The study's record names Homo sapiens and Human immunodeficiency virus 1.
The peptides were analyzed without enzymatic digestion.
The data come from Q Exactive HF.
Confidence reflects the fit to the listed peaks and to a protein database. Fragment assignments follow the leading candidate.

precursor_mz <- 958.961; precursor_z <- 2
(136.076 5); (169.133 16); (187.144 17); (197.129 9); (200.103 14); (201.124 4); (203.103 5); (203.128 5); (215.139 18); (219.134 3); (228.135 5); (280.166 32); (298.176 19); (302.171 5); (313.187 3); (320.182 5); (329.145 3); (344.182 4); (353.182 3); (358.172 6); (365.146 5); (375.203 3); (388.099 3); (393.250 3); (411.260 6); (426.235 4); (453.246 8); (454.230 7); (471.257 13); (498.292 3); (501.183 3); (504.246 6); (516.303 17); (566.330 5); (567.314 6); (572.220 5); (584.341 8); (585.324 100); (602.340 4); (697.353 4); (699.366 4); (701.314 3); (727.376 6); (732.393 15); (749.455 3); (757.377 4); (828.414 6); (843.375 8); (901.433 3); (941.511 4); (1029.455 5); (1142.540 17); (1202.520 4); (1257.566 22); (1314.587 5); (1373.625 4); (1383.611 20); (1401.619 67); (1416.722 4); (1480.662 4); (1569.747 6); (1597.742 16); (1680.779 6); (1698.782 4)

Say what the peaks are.
ion	m/z
y2 +LS	219.13
y3 +T	320.18
y5 +PV	516.30
y12	1416.72
b2 +AQ	200.10
b3 +E	329.15
b7	843.38
b8 +W	1029.46
b9 +L	1142.54
b10 +D	1257.57
b11 +G	1314.59
b12 +S	1401.62
b12++	701.31
b14 +PV	1597.74
b15 +T	1698.78
y2-H2O	201.12
y3-H2O	302.17
y5-H2O	498.29
y6-H2O	585.32
y8-H2O	757.38
b12-H2O	1383.61
b13-H2O	1480.66
b15-H2O	1680.78
a12	1373.63
a14	1569.75
int. PV-CO	169.13
int. TL-CO	187.14
int. PV	197.13
int. TL	215.14
int. PVT-H2O	280.17
int. PVT	298.18
int. PVTL	411.26

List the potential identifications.
AQEGDWRWLDGSPVTLS
Match probability: 99%